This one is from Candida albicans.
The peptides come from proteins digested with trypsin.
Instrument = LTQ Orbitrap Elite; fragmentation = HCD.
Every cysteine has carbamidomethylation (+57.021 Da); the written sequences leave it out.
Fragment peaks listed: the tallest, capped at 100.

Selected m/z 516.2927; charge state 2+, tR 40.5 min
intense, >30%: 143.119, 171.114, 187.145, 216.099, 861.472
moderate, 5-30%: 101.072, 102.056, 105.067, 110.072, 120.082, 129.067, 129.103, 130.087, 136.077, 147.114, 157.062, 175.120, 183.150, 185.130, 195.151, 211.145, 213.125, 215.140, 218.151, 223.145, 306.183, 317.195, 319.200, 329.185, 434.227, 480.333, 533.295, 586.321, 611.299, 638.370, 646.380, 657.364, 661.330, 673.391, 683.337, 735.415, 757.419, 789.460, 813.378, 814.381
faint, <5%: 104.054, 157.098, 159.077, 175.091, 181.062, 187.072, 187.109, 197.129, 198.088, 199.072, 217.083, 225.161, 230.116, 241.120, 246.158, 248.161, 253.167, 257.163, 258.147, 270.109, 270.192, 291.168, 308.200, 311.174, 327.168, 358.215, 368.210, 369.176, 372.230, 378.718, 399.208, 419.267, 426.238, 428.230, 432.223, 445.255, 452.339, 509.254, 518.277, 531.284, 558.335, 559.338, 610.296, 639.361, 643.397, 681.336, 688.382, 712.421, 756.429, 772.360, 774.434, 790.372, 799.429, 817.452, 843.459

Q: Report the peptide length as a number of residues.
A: It has 10 residues.

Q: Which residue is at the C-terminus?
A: Residue: lysine (K).

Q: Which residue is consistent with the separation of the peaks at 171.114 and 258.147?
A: The observed gap, 87.033, agrees with the residue mass of serine (S), 87.032.

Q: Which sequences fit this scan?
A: AVSQLVDTAK 99%

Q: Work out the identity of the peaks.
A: a2 (143.119), y8 (861.472), b2 (171.114), y6 (646.380), y4 (434.227), y5 (533.295), y1-H2O (129.103), y1 (147.114), y3 (319.200), int SQL (329.185), imm(Q) (101.072), y7-NH3 (757.419), y1-NH3 (130.087), y2 (218.151), y7-H2O++ (378.718), y7 (774.434), y7-H2O (756.429), y8-H2O (843.459), b4-NH3 (369.176), b3 (258.147), int SQL-H2O (311.174)

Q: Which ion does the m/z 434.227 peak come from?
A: At m/z 434.227: y4, corresponding to the last 4 residues (DTAK), charge 1+.

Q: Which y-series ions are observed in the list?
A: y1, y2, y3, y4, y5, y6, y7 and y8.

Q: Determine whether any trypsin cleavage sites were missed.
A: Missed cleavages: none.